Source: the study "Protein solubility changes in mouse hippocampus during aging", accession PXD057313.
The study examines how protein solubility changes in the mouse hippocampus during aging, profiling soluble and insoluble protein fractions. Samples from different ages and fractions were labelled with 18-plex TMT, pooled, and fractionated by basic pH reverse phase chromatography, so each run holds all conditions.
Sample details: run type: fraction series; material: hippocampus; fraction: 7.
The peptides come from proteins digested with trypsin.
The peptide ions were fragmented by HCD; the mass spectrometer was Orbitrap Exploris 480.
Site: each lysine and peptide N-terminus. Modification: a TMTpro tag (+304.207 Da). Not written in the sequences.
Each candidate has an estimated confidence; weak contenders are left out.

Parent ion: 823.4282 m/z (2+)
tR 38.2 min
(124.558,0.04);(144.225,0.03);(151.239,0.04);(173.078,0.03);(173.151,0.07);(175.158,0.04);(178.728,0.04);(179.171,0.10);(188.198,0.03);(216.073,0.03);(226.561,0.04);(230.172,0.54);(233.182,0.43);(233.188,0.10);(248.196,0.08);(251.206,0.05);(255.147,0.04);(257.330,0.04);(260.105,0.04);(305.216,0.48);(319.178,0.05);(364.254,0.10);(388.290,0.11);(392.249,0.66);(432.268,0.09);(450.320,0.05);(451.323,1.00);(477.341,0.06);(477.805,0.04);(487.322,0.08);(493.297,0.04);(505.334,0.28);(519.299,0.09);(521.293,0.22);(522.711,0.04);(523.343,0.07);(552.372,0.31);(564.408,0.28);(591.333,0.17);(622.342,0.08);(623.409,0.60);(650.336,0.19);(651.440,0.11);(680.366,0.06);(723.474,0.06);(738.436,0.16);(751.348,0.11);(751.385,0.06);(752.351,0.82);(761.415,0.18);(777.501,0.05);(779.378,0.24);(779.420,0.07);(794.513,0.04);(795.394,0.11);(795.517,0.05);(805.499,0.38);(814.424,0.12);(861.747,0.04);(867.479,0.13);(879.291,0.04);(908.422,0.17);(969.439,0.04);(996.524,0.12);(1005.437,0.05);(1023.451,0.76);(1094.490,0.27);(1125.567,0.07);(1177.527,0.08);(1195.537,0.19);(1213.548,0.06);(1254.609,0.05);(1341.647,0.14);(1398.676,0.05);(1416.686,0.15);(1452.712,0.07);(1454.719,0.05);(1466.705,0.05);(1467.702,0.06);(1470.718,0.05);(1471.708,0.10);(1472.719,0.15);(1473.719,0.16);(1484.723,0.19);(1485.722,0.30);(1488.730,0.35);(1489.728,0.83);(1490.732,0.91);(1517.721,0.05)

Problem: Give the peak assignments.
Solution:
- y1 +K, 451.323
- y2 +T, 552.372
- y3 +A, 623.409
- y4 +D, 738.436
- y5 +E, 867.479
- y6 +E, 996.524
- y7 +E, 1125.567
- y8 +E, 1254.609
- b1 +S, 392.249
- b2 +E, 521.293
- b3 +E, 650.336
- b4 +E, 779.378
- b5 +E, 908.422
- b6 +D, 1023.451
- b7 +A, 1094.490
- b8 +T, 1195.537
- b6-H2O, 1005.437
- b8-H2O, 1177.527
- a1, 364.254
- a2, 493.297
- a3, 622.342
- a4, 751.385
- p-H2O++, 814.424
- tag ion, 305.216

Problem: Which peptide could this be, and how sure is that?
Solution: SEEEEDATK
ID confidence: 0.99

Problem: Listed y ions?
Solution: y1, y2, y3, y4, y5, y6, y7 and y8.